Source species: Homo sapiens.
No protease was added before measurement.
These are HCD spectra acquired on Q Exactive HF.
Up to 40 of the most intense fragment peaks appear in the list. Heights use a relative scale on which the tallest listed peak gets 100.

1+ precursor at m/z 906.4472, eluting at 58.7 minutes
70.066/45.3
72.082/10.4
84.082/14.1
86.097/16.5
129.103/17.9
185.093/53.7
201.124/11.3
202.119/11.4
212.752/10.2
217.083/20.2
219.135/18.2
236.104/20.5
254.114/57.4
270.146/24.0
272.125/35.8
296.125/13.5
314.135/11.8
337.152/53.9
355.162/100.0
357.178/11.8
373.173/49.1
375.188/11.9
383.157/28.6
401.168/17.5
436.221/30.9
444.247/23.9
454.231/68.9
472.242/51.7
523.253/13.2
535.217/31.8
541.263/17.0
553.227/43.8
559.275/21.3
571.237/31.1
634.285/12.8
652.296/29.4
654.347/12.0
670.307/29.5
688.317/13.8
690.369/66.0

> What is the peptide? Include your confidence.
- SEPSSTVSL [very high, 99%]

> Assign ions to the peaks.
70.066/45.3 [P immonium]
72.082/10.4 [V immonium]
84.082/14.1 [n/a]
86.097/16.5 [L/I immonium]
129.103/17.9 [n/a]
185.093/53.7 [n/a]
201.124/11.3 [y2-H2O]
202.119/11.4 [n/a]
212.752/10.2 [n/a]
217.083/20.2 [b2]
219.135/18.2 [y2]
236.104/20.5 [n/a]
254.114/57.4 [int(PSS-H2O)]
270.146/24.0 [n/a]
272.125/35.8 [int(PSS)]
296.125/13.5 [n/a]
314.135/11.8 [b3]
337.152/53.9 [n/a]
355.162/100.0 [n/a]
357.178/11.8 [n/a]
373.173/49.1 [a4]
375.188/11.9 [int(SSTV)]
383.157/28.6 [b4-H2O]
401.168/17.5 [b4]
436.221/30.9 [n/a]
444.247/23.9 [n/a]
454.231/68.9 [n/a]
472.242/51.7 [int(PSSTV)]
523.253/13.2 [n/a]
535.217/31.8 [n/a]
541.263/17.0 [n/a]
553.227/43.8 [n/a]
559.275/21.3 [int(PSSTVS)]
571.237/31.1 [b6-H2O]
634.285/12.8 [n/a]
652.296/29.4 [n/a]
654.347/12.0 [n/a]
670.307/29.5 [b7-H2O]
688.317/13.8 [b7]
690.369/66.0 [y7]

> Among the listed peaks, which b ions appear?
b2, b3, b4 and b7.

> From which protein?
Transcription termination factor 2 (TTF2, Q9UNY4), residues 966 to 974.

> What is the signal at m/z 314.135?
Assignment for m/z 314.135: b3, i.e. the first 3 residues (SEP), charge 1+.